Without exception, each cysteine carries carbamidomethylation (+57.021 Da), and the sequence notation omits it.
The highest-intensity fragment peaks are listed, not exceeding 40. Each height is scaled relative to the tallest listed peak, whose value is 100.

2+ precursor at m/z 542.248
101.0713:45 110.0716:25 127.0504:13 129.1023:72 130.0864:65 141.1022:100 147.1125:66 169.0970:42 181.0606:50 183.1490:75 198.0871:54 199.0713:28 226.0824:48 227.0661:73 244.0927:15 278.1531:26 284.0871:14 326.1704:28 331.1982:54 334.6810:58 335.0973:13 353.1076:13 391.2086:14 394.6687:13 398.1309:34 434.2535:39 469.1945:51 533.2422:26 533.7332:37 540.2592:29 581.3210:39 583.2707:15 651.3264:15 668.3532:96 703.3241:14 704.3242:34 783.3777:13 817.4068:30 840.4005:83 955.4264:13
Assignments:
147.1125	y(1)
278.1531	y(2)
434.2535	y(3)
581.3210	y(4)
668.3532	y(5)
334.6810	y(5)²⁺
783.3777	y(6)
840.4005	y(7)
955.4264	y(8)
244.0927	b(2)
469.1945	b(8)²⁺
129.1023	y(1)-H2O
130.0864	y(1)-NH3
651.3264	y(5)-NH3
326.1704	y(5)-NH3²⁺
226.0824	b(2)-H2O
227.0661	b(2)-NH3
284.0871	b(3)-NH3
398.1309	b(4)-H2O
394.6687	b(7)-H2O²⁺
101.0713	a(1)
533.2422	prec-H2O²⁺
533.7332	prec-NH3²⁺
391.2086	SFR internal
Possible sequences:
1. QDGDSFRMK - very high, 99%
Modified residues: none; Formula: C44H70N14O16S; Calculated mass: 1082.4815 Da; Intensity explained: 63%; Backbone bonds with an ion: 8 of 8; Organism: Mus musculus; Neutral mass: 1082.481 Da

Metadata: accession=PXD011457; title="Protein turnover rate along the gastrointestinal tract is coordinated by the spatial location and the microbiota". Organism: Mus musculus. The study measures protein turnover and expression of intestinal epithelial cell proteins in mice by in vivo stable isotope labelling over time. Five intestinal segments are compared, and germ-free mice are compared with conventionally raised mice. Sample details: treatment: germ-free. Proteins were proteolysed with trypsin. Dissociation method: HCD.